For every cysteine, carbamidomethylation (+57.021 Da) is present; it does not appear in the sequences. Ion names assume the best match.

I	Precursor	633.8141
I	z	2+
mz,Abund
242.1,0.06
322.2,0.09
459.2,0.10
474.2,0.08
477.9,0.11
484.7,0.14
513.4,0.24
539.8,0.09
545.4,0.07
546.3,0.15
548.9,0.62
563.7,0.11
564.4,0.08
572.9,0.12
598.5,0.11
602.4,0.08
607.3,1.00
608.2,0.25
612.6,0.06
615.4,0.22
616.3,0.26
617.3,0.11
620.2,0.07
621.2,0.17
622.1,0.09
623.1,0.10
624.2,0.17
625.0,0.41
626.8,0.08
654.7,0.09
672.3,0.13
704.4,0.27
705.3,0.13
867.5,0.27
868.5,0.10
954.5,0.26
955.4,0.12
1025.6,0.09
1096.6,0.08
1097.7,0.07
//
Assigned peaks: y2 +FR = 322.2 | y3 +H = 459.2 | y4 +S = 546.3 | y6 +AS = 704.4 | y7 +Y = 867.5 | y8 +S = 954.5 | y8^2 = 477.9 | y9 +A = 1025.6 | y9^2 = 513.4 | y10 +A = 1096.6 | y10^2 = 548.9 | y11^2 +V = 598.5 | b3 +AVA = 242.1 | y5-H2O = 615.4 | y10-H2O^2 = 539.8 | b6-H2O = 545.4 | b7-H2O or y5-NH3 = 616.3 | prec-H2O^2 = 625.0 | y6 M+1 = 705.3 | y7 M+1 = 868.5 | y8 M+1 = 955.4 | y10 M+1 = 1097.7
Proposed peptide: AVAASYASSHFR (confidence 99%)
Chemical formula: C56H83N17O17 | Monoisotopic mass: 1265.6153 Da | Error: -1.3 ppm | Share of listed intensity explained: 57% | Backbone bonds with an ion: 9 of 11 | Source protein: Uncharacterized protein (CHLRE_06g278221v5, A0A2K3DP79) | Order not fixed by the main ion series: A7-S8, F11-R12

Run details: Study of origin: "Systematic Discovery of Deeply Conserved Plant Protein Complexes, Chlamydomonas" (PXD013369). This one is from Chlamydomonas reinhardtii. Conditions of this sample: run type: fraction series; strain: UTEX 2337 (cell wall-less); material: whole cells; extract: nuclear extract (CelLytic PN kit); method: size exclusion fractionation (BioSep-SEC-s4000), Orbitrap Fusion; fraction: 27. The enzyme used for digestion was trypsin. Fragment tolerance: 0.5 m/z.